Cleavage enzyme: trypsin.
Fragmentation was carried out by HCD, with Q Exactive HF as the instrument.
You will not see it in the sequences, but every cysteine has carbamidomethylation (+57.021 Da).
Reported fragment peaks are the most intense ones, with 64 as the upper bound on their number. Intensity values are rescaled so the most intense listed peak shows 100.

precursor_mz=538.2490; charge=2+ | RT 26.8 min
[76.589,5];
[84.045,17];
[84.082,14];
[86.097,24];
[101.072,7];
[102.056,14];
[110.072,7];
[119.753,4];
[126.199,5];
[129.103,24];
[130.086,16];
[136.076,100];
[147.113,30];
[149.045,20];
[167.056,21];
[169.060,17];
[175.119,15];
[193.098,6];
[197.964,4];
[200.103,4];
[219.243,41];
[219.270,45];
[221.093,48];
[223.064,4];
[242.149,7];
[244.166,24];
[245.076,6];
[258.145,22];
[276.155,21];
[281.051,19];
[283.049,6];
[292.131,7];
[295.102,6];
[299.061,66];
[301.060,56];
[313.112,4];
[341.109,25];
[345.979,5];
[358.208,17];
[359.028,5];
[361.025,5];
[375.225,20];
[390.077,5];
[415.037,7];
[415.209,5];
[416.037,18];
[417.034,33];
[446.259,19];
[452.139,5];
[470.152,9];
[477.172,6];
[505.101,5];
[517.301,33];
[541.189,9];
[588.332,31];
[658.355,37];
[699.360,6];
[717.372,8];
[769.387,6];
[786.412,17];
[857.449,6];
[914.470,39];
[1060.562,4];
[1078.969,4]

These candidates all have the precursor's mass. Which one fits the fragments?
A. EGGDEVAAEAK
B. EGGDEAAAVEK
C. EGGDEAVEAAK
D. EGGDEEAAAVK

Candidate B, EGGDEAAAVEK. b and y ions matched: 3 for A, 7 for B, 4 for C and 3 for D.

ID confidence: 0.99
Peak identities: {"imm E-H2O": 84.045, "imm K-NH3": 84.082, "a1": 102.056, "y1-H2O": 129.103, "y1-NH3": 130.086, "y1": 147.113, "b2-H2O": 169.060, "internal AAV": 242.149, "y2-H2O": 258.145, "y2": 276.155, "b4-H2O": 341.109, "y3": 375.225, "y4": 446.259, "b5-H2O": 470.152, "y5": 517.301, "b6-H2O": 541.189, "y6": 588.332, "y7-H2O": 699.360, "y7": 717.372}